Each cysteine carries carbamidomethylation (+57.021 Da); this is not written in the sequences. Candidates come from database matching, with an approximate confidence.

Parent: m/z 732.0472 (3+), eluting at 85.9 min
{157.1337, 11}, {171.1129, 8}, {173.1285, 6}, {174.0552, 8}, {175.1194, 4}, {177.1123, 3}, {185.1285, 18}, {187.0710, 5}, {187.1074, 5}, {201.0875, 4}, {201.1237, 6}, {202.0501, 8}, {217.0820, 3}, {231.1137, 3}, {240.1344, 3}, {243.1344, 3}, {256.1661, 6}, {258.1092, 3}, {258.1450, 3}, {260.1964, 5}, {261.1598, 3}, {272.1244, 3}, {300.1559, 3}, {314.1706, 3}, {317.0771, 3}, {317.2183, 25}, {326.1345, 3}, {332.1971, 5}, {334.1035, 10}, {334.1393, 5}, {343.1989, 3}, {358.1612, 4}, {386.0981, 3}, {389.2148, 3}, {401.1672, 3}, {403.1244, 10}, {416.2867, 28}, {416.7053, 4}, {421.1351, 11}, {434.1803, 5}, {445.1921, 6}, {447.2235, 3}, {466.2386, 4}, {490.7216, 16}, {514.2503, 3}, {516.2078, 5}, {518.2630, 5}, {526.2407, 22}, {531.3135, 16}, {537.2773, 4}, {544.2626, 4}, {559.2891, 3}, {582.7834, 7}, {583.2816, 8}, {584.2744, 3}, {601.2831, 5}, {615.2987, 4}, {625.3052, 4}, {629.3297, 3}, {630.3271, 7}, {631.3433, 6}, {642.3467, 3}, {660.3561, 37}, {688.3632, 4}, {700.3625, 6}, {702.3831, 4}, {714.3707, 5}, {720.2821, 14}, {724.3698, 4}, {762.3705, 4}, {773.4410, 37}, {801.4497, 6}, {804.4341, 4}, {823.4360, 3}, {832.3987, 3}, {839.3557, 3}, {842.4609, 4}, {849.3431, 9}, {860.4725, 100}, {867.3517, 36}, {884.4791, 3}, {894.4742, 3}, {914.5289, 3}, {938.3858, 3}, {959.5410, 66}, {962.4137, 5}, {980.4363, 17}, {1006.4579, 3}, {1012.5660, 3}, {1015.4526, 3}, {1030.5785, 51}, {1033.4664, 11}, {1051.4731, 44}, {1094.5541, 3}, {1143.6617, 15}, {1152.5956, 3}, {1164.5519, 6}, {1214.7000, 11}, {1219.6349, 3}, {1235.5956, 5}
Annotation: y2 = 260.1964, y3 = 317.2183, y4 = 416.2867, y5 = 531.3135, y6 = 660.3561, y7 = 773.4410, y8 = 860.4725, y9 = 959.5410, y10 = 1030.5785, y11 = 1143.6617, y12 = 1214.7000, b2 = 334.1035, b3 = 421.1351, b6 = 720.2821, b7 = 867.3517, b8 = 980.4363, b9 = 1051.4731, b10 = 1164.5519, b11 = 1235.5956, y6-H2O = 642.3467, y8-H2O = 842.4609, y10-H2O = 1012.5660, b3-H2O = 403.1244, b4-H2O = 516.2078, b7-H2O = 849.3431, b9-H2O = 1033.4664, a7 = 839.3557, internal LA-CO = 157.1337, internal LG = 171.1129, internal SL-CO = 173.1285, internal LA = 185.1285, internal GE = 187.0710, internal VS = 187.1074, internal SL = 201.1237, internal SLG-H2O = 240.1344, internal LE = 243.1344, internal ALA = 256.1661, internal SLG = 258.1450, internal FL = 261.1598, internal DVG = 272.1244, internal LGE = 300.1559, internal FLA = 332.1971, internal GEF = 334.1393, internal LED = 358.1612, internal EDVG = 401.1672, internal SLED = 445.1921, internal LGEF = 447.2235
Possible peptides:
* W(+31.99)DSLGEFLALAVSLEDVGIK (90%)
Modifications: dioxidation on W1 | Elemental formula: C100H156N22O33 | Calculated mass: 2193.1205 Da | Error: -0.3 ppm | Explained intensity: 74% | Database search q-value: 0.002 | Protein: Isocitrate dehydrogenase [NADP] (icd2, Q0JZW1) | Position in protein: 604-623 | Precursor neutral mass: 2193.120 Da | Stretches of unproven order: W1-D2, L4-E6, I19-K20

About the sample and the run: The sample was obtained from Cupriavidus necator H16. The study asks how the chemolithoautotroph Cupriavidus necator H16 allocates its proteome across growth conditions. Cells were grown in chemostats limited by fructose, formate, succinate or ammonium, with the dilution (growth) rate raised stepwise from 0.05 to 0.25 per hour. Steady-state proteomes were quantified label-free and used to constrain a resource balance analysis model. Conditions of this sample: strain: H16 (DSM 428); genome: GCA_000009285.2; material: whole cells; setting: chemostat steady state; medium: minimal medium, ammonium limitation (fructose carbon source); dilution rate: 0.20 per hour. Digestion: trypsin. These are HCD spectra acquired on Q Exactive HF.